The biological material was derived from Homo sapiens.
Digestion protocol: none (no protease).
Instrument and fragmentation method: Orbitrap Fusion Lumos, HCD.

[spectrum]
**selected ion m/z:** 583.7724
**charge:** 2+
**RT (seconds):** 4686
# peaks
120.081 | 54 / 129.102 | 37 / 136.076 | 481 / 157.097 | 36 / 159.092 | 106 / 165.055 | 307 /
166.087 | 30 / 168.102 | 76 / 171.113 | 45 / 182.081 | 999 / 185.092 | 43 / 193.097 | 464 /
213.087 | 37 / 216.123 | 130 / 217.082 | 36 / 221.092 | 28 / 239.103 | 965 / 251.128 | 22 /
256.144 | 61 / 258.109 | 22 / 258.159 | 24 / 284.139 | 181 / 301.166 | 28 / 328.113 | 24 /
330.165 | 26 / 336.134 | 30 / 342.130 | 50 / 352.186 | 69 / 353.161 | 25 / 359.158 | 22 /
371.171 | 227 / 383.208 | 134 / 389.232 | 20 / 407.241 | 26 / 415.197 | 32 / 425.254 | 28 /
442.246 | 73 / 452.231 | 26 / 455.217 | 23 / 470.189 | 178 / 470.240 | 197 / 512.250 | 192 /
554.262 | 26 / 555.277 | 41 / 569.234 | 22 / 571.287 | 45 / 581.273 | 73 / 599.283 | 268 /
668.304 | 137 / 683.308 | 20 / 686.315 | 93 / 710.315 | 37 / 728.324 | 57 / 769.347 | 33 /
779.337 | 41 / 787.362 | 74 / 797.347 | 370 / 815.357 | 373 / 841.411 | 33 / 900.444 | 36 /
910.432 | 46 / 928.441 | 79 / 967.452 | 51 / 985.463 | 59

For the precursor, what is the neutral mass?
First m/z − 1.00728, then × 2: 1165.530 Da.

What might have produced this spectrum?
SPWVESEIGY
Assignment confidence: high

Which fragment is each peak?
136.08 = immonium Y, 157.10 = a2+, 159.09 = immonium W, 171.11 = internal IG, 182.08 = y1+, 185.09 = b2+, 217.08 = internal ES, 221.09 = y2-H2O+, 239.10 = y2+, 256.14 = internal PW-CO, 284.14 = internal PW, 330.17 = internal SEI, 352.19 = y3+, 353.16 = b3-H2O+, 371.17 = b3+, 383.21 = internal PWV, 415.20 = internal WVE, 442.25 = a4+, 452.23 = b4-H2O+, 470.24 = b4+, 512.25 = internal PWVE, 571.29 = a5+, 581.27 = b5-H2O+, 599.28 = b5+, 668.30 = b6-H2O+, 686.32 = b6+, 728.32 = internal PWVESE, 787.36 = a7+, 797.35 = b7-H2O+, 815.36 = b7+, 900.44 = a8+, 910.43 = b8-H2O+, 928.44 = b8+, 967.45 = b9-H2O+, 985.46 = b9+

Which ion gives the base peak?
m/z 182.081 represents y1+, namely the last residue (Y), charge 1+.

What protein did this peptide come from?
Sulfotransferase 2A1 (SULT2A1, Q06520), residues 75 to 84.

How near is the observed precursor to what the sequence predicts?
Theoretical m/z = 583.7719, thus error = +0.9 ppm.